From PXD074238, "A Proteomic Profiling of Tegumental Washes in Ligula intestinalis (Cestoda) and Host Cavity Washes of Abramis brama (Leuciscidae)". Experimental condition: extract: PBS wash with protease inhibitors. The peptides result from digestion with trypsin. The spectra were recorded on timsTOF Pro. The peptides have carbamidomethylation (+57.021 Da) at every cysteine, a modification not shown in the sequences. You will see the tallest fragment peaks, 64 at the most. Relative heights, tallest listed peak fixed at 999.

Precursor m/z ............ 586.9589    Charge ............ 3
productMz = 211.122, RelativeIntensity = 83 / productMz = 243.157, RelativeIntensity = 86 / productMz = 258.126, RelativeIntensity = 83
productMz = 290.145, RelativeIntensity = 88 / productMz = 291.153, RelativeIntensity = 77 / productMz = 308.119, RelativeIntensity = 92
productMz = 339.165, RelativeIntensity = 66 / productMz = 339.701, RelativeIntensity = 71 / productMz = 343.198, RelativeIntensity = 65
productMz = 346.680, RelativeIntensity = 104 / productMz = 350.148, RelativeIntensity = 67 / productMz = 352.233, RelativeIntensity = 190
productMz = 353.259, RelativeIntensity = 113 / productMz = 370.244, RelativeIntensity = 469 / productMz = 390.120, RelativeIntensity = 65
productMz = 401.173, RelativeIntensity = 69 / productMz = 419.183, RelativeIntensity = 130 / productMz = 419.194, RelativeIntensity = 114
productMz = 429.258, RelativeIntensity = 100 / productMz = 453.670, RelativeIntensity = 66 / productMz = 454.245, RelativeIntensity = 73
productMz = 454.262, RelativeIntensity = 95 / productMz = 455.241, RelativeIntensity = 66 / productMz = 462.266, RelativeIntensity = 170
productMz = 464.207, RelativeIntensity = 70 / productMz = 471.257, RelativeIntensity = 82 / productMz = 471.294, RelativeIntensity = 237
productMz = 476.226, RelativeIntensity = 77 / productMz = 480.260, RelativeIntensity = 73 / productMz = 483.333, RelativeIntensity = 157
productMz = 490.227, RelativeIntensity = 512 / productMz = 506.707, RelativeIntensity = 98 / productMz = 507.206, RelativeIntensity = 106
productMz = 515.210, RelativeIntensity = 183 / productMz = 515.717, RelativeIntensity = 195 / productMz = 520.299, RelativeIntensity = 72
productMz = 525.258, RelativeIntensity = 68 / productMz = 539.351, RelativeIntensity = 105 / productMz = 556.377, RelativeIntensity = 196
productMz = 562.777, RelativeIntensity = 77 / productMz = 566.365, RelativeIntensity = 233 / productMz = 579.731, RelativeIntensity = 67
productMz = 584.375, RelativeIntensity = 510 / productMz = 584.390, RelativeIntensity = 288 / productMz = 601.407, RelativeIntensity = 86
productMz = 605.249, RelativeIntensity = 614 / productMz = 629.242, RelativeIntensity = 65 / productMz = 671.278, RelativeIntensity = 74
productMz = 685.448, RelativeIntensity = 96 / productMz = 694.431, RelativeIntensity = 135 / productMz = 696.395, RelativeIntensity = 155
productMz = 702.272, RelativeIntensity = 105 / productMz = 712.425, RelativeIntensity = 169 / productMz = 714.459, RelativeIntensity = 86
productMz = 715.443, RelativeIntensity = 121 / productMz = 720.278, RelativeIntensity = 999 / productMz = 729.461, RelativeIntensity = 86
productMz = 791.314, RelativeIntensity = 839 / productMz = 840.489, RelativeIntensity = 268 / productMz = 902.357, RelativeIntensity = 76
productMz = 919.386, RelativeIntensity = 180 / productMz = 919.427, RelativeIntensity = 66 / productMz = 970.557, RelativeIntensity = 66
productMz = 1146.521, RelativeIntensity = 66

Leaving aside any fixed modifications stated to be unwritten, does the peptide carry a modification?
No reportable modification.

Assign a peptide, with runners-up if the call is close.
KIQTLQQQADDAEDR
P(correct): 0.99
Runners-up: n/a

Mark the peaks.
{"290.145": "y2", "419.194": "y3", "490.227": "y4", "605.249": "y5", "720.278": "y6", "791.314": "y7", "919.386": "y8", "370.244": "b3", "471.294": "b4", "584.375": "b5", "712.425": "b6", "840.489": "b7", "520.299": "b9++", "401.173": "y3-H2O", "702.272": "y6-H2O", "902.357": "y8-NH3", "515.210": "y9-H2O++", "515.717": "y9-NH3++", "579.731": "y10-NH3++", "352.233": "b3-H2O", "454.262": "b4-NH3", "566.365": "b5-H2O", "694.431": "b6-H2O", "556.377": "a5", "343.198": "IQT internal", "471.257": "QTLQ internal"}

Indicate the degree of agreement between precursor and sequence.
The theoretical m/z is 586.9587, which gives an error of +0.3 ppm.

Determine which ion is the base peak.
Ion y6 is the peak at m/z 720.278: the last 6 residues (DDAEDR), charge 1+.